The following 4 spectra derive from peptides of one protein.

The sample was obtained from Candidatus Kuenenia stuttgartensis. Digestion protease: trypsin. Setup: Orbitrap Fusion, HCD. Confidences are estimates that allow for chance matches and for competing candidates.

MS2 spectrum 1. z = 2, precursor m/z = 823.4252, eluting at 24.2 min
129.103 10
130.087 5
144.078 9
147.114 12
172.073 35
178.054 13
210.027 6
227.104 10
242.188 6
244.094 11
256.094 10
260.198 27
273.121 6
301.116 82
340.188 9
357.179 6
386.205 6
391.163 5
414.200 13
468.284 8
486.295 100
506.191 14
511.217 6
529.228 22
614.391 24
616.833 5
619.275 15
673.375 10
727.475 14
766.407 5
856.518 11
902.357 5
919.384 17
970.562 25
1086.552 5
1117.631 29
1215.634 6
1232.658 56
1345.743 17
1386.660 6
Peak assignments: [(486.295, "y4"), (301.116, "b3"), (1232.658, "y10"), (172.073, "b2"), (1117.631, "y9"), (260.198, "y2"), (970.562, "y8"), (614.391, "y5"), (529.228, "b5"), (1345.743, "y11"), (919.384, "b8"), (727.475, "y6"), (506.191, "int(DFNE)"), (414.200, "b4"), (147.114, "y1"), (856.518, "y7"), (244.094, "int(NE)"), (227.104, "int(PE)"), (129.103, "y1-18"), (673.375, "y11^2"), (144.078, "a2"), (340.188, "int(PEI)"), (468.284, "y4-18"), (273.121, "a3"), (511.217, "b5-18"), (386.205, "a4"), (1215.634, "y10-17"), (357.179, "int(NEL)"), (242.188, "y2-18"), (1386.660, "b12"), (616.833, "y10^2"), (391.163, "int(FNE)"), (130.087, "y1-17"), (902.357, "b8-17"), (766.407, "y13^2")]
Best candidate: (cam)-GGEIDFNELKPEIK
Conf.: very likely, 90%
Could also be: none in contention

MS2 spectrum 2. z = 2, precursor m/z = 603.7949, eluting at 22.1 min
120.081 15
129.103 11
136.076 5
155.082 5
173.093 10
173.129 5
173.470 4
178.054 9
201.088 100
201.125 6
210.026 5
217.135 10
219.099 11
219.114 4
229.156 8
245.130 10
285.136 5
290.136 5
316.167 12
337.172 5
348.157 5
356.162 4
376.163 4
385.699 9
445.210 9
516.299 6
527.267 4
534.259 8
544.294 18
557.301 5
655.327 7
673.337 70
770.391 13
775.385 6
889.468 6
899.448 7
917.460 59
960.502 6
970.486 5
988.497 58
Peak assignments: [(201.088, "y2-18"), (673.337, "b6"), (917.460, "b8"), (988.497, "b9"), (544.294, "b5"), (120.081, "imm. F"), (770.391, "b7"), (316.167, "int(PFA)"), (219.099, "y2"), (217.135, "int(PF-28)"), (245.130, "int(PF)"), (385.699, "b7^2"), (445.210, "int(EPFA)"), (534.259, "y5"), (899.448, "b8-18"), (655.327, "b6-18"), (516.299, "a5"), (889.468, "a8"), (960.502, "a9"), (337.172, "b6^2"), (970.486, "b9-18"), (290.136, "y3"), (348.157, "int(FAE)"), (527.267, "b5-17"), (219.114, "int(FA)")]
Best candidate: KGQMVEPFAEA
Conf.: near certain, 99%
Could also be: none in contention

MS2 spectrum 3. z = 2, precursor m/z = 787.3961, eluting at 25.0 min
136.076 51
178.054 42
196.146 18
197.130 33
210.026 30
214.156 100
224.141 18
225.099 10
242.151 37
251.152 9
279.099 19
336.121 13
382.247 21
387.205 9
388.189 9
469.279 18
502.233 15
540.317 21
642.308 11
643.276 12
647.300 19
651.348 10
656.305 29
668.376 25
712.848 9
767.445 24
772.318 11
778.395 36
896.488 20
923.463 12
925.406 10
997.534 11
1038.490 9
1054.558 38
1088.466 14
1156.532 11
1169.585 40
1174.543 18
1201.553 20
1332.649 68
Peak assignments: [(214.156, "a2"), (1332.649, "y12"), (136.076, "imm. Y"), (1169.585, "y11"), (1054.558, "y10"), (242.151, "b2"), (778.395, "prec-18^2"), (656.305, "b12-18^2"), (668.376, "y6"), (767.445, "y7"), (382.247, "y3"), (540.317, "y5"), (896.488, "y8"), (279.099, "int(YD)"), (469.279, "y4"), (224.141, "b2-18"), (1174.543, "b11-18"), (502.233, "b4-18"), (336.121, "int(YDG)"), (997.534, "y9"), (651.348, "y6-17"), (225.099, "int(SH)"), (251.152, "int(HI)"), (712.848, "b13-18^2"), (387.205, "b3-18"), (388.189, "b3-17")]
Best candidate: QIYDGTEVQASHIL
Conf.: near certain, 99%
Could also be: none in contention

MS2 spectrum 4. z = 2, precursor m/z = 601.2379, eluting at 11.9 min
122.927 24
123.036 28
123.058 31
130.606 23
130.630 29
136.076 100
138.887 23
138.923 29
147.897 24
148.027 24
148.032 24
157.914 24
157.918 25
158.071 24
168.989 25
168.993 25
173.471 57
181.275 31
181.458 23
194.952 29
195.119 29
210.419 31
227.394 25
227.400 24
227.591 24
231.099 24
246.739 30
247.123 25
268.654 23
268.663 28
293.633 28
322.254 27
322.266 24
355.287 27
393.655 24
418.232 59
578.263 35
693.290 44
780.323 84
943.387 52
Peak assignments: [(136.076, "imm. Y"), (780.323, "y7"), (418.232, "y4"), (943.387, "y8"), (693.290, "y6"), (578.263, "y5"), (231.099, "a2")]
Best candidate: EEYSDC(cam)PSSK
Conf.: near certain, 99%
Could also be: none in contention

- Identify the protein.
  peptidylprolyl isomerase (surA, Q1PW67, Kuenenia stuttgartiensis).

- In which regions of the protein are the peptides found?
  QIYDGTEVQASHIL (185-198), EEYSDCPSSK (236-245), KGQMVEPFAEA (256-266), GGEIDFNELKPEIK (296-309).

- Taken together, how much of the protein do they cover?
  15% of the sequence (49 out of 333 residues).